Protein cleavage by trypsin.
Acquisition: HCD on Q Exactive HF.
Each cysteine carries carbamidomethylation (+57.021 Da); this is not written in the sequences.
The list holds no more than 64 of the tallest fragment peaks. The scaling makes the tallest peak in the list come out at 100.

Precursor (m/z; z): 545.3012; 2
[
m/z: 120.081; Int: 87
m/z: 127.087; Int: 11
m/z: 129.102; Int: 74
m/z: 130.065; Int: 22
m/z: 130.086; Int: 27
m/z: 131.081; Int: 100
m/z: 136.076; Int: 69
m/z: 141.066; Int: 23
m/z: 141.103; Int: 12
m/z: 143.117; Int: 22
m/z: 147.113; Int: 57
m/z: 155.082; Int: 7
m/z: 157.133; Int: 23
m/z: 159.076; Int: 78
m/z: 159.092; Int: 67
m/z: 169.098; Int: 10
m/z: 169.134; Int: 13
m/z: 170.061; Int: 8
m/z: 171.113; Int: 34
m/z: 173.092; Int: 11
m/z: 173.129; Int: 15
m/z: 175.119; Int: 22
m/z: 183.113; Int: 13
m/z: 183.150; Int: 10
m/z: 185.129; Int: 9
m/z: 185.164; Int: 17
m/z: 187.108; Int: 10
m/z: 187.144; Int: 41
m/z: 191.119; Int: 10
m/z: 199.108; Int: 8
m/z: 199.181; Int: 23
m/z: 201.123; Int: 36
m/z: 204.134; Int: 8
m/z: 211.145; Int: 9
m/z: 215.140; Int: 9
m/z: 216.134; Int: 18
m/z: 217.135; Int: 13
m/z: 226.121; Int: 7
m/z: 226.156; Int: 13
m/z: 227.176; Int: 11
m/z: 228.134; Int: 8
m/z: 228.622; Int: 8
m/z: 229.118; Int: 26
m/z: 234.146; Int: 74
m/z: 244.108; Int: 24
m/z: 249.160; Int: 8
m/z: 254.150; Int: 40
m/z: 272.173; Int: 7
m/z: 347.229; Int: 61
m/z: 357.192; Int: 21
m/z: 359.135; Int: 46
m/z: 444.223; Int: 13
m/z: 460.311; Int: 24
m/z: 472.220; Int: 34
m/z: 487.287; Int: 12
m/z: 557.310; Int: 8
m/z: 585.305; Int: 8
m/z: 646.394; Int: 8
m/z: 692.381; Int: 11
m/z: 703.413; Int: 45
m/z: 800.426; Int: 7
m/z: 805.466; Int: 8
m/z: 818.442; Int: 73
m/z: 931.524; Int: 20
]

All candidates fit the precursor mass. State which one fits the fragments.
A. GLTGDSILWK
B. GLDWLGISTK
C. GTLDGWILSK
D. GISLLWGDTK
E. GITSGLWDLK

C = GTLDGWILSK.

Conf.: almost certain, 99%
Fragment assignments: y1 +K = 147.11, y2 +S = 234.15, y3 +L = 347.23, y4 +I = 460.31, y5 +W = 646.39, y6 +G = 703.41, y7 +D = 818.44, y8 +L = 931.52, b2 +GT = 159.08, y1-H2O = 129.10, y1-NH3 = 130.09, y2-H2O = 216.13, y7-H2O = 800.43, b2-H2O = 141.07, b3-H2O = 254.15, a2 = 131.08, internal LS-CO = 173.13, internal LS-H2O = 183.11, internal TL-CO = 187.14, internal IL-CO = 199.18, internal LS = 201.12, internal TL = 215.14, internal IL = 227.18, internal LD = 229.12, internal GW = 244.11, internal GWI = 357.19, internal DGW = 359.14, internal LDGW = 472.22, immonium W = 159.09